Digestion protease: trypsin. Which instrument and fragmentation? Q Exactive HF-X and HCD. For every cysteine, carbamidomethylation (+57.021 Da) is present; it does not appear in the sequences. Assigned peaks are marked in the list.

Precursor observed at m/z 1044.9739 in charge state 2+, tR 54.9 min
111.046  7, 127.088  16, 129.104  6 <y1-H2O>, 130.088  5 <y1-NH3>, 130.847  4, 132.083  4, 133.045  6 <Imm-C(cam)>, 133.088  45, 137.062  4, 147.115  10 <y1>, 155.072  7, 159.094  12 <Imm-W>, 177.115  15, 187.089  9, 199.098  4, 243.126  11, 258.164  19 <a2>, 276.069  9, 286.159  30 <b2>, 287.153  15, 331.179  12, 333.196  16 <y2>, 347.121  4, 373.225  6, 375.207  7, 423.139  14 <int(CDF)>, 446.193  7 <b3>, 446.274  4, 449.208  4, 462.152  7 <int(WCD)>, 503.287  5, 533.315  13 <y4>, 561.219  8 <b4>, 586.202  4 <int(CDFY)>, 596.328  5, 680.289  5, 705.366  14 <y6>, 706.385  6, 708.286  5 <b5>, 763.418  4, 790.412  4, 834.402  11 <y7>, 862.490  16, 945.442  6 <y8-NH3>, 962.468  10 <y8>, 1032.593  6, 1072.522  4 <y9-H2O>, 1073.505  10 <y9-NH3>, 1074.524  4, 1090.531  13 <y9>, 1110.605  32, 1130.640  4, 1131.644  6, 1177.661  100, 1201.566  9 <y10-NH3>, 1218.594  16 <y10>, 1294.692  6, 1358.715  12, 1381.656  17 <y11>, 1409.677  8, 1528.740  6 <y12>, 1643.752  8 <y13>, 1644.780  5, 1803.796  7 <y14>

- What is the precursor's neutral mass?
  Mass (neutral) 2087.933 Da, computed as (m/z − 1.00728) × 2.

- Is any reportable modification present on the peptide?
  No, there is none to report.

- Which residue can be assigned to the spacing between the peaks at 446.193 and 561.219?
  Observed difference: 115.026. Matching residue: aspartate (D). Residue mass: 115.027.

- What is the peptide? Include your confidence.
  VWCDFYQQQEGDSLWK (confidence 0.99)